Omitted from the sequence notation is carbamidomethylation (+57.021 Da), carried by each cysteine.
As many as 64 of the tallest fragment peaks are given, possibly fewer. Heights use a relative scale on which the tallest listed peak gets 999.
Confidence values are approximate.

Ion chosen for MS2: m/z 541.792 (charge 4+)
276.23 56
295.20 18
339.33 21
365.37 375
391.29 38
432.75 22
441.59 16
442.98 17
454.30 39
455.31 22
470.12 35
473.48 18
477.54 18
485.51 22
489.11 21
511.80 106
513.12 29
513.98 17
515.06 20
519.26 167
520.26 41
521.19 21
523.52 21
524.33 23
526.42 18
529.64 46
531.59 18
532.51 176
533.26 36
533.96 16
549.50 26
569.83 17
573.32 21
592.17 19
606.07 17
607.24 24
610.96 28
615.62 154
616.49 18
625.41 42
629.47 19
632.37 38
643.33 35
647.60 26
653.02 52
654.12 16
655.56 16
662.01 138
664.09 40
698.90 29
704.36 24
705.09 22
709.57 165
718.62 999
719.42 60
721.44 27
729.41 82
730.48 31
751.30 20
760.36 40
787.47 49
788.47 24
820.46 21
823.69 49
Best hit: ISFRPTLAHDPSIPLQDTR
Confidence: 99%
Modified residues: none
Calculated monoisotopic mass: 2163.1437 Da
Share of listed intensity explained: 58%
Neutral mass: 2163.139 Da
Peak annotations:
718.62,b(13) 2+
365.37,y(6) 2+
519.26,y(4)
709.57,b(13)-H2O 2+
662.01,b(12) 2+
511.80,b(14) 3+ or b(9) 2+
729.41,y(6)
276.23,y(2)
520.26,y(4) isotope
632.37,y(5)
391.29,y(3)
730.48,y(6) isotope

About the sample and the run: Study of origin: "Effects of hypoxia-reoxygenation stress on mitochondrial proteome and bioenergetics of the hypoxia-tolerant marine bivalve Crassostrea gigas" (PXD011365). This sample is of Magallana gigas origin. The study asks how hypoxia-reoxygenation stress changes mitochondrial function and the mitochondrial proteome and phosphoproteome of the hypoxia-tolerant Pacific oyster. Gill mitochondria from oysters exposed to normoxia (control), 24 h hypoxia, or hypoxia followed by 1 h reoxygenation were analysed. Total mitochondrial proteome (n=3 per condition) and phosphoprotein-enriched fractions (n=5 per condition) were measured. Recorded for this sample: material: gill mitochondria; extract: phosphoprotein-enriched mitochondrial proteins. The proteins had been digested by trypsin. Low-resolution MS/MS; allow 0.5 m/z on fragment masses.